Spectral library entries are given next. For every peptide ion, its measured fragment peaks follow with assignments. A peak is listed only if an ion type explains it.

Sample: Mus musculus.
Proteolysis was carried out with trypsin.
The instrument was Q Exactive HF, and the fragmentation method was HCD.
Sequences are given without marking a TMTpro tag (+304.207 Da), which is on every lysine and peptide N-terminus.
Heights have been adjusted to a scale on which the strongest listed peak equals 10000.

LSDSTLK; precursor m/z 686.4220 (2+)
305.215 [4966] [tag ion],
390.304 [4057] [a1],
418.299 [6731] [b1],
451.320 [10000] [y1],
505.331 [1768] [b2],
564.404 [3132] [y2],
620.358 [8081] [b3],
665.452 [1571] [y3],
677.415 [418] [parent-H2O 2+],
679.395 [485] [a4],
689.379 [484] [b4-H2O],
707.391 [2666] [b4],
752.485 [5198] [y4],
780.442 [612] [a5],
790.427 [2114] [b5-H2O],
808.438 [3580] [b5],
867.512 [987] [y5],
893.529 [812] [a6],
903.512 [1498] [b6-H2O],
921.522 [2134] [b6],
954.544 [2316] [y6]
Conf.: firm, 99%

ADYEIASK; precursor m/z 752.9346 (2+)
136.076 [834] [Y immonium],
305.215 [5342] [tag ion],
348.257 [1894] [a1],
376.252 [3628] [b1],
408.140 [888] [internal-DYE],
451.320 [6989] [y1],
491.279 [9338] [b2],
538.353 [5922] [y2],
609.390 [5336] [y3],
626.347 [926] [a3],
654.343 [2342] [b3],
722.474 [2468] [y4],
755.391 [1663] [a4],
783.385 [10000] [b4],
851.517 [841] [y5],
868.475 [1019] [a5],
896.470 [4467] [b5],
967.508 [2788] [b6],
1014.580 [1296] [y6]
Conf.: good, 90%

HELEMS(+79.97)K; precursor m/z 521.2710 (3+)
215.139 [771] [internal-EL-CO],
221.641 [4714] [b1 2+],
243.134 [438] [internal-EL],
260.675 [574] [y2-H3PO4 2+],
286.162 [7168] [b2 2+],
305.214 [3430] [tag ion],
342.704 [1902] [b3 2+],
407.225 [1132] [b4 2+],
414.279 [3079] [a1],
442.273 [10000] [b1],
451.320 [2585] [y1],
543.322 [787] [a2],
571.316 [6035] [b2],
651.383 [2810] [y3-H3PO4],
684.401 [938] [b3],
780.425 [1008] [y4-H3PO4],
813.442 [546] [b4]
Conf.: firm, 99%

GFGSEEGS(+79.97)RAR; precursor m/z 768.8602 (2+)
175.119 [4294] [y1],
246.156 [1970] [y2],
305.215 [2616] [tag ion],
362.236 [2567] [b1],
509.305 [1433] [b2],
528.300 [2178] [y5-H3PO4],
657.343 [1116] [y6-H3PO4],
719.872 [10000] [parent-H3PO4 2+],
782.401 [2161] [b5],
911.444 [1717] [b6]
Conf.: firm, 99%

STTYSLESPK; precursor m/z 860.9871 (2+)
136.076 [580] [Y immonium],
305.215 [3346] [tag ion],
364.252 [766] [a1],
392.247 [2859] [b1],
451.320 [4422] [y1],
475.284 [596] [b2-H2O],
493.295 [1328] [b2],
548.373 [10000] [y2],
566.347 [603] [a3],
576.332 [1380] [b3-H2O],
594.342 [2088] [b3],
617.395 [559] [y3-H2O],
635.405 [3084] [y3],
729.411 [1378] [a4],
739.394 [963] [b4-H2O],
746.436 [615] [y4-H2O],
757.406 [1904] [b4],
764.450 [1060] [y4],
826.428 [1802] [b5-H2O],
844.438 [3522] [b5],
929.528 [666] [a6],
939.512 [1372] [b6-H2O],
957.523 [1057] [b6],
964.565 [985] [y6],
1086.565 [2739] [b7],
1173.597 [1152] [b8]
Conf.: firm, 99%

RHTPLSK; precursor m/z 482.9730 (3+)
291.178 [1708] [b2-NH3 2+],
305.214 [4985] [tag ion],
451.320 [6815] [y1],
455.284 [2190] [b5 2+],
461.316 [2057] [b1],
538.353 [10000] [y2],
581.348 [2179] [b2-NH3],
651.436 [2431] [y3],
682.395 [1855] [b3-NH3],
748.490 [6472] [y4]
Conf.: firm, 99%